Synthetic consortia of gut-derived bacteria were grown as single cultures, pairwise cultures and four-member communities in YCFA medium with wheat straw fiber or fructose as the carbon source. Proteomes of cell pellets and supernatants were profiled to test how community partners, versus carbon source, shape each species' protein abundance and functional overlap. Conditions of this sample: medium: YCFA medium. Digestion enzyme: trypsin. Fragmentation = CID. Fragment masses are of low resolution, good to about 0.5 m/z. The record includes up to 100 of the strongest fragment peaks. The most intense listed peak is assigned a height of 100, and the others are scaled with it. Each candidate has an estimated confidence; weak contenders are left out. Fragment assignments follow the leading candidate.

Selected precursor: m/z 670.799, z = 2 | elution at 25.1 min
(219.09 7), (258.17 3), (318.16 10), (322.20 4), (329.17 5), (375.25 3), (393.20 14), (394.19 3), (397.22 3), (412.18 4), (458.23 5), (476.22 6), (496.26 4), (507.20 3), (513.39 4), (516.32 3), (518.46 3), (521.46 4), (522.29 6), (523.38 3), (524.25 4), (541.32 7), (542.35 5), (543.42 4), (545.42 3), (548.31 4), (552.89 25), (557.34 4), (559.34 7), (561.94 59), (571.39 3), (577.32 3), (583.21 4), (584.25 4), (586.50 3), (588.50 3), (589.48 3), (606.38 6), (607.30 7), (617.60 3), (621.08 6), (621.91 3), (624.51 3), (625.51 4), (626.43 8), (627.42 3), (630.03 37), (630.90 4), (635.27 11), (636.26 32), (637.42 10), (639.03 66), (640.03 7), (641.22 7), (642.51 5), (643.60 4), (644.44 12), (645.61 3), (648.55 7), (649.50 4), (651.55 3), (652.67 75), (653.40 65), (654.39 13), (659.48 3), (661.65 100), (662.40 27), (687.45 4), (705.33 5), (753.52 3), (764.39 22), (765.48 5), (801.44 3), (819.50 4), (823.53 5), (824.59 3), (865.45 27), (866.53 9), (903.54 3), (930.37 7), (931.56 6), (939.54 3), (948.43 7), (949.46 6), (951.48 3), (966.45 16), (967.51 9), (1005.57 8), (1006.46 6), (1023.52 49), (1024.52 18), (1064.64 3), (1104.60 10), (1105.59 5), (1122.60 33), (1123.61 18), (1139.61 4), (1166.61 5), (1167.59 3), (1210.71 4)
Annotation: 322.20 (y2), 393.20 (y3), 522.29 (y4), 636.26 (y5), 764.39 (y6), 865.45 (y7), 966.45 (y8), 1023.52 (y9), 1122.60 (y10), 561.94 (y10 2+), 635.27 (y11 2+), 219.09 (b2), 318.16 (b3), 476.22 (b5), 577.32 (b6), 705.33 (b7), 819.50 (b8), 1166.61 (b11), 1005.57 (y9-H2O), 1104.60 (y10-H2O), 552.89 (y10-H2O 2+), 626.43 (y11-H2O 2+), 458.23 (b5-H2O), 559.34 (b6-H2O), 801.44 (b8-H2O), 930.37 (b9-H2O), 661.65 (precursor-H2O 2+), 394.19 (y3 13C), 637.42 (y5 13C), 765.48 (y6 13C), 866.53 (y7 13C), 967.51 (y8 13C), 1024.52 (y9 13C), 1123.61 (y10 13C), 1167.59 (b11 13C)
Call: AM[Oxidation]VGTTQNEAM[Oxidation]R (0.99)
Modified residues: oxidation on M2 and oxidation on M11; Calculated mass: 1339.5860 Da; Explained intensity: 51%; Backbone bonds with an ion: 11 of 11; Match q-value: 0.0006; Measured neutral mass: 1339.583 Da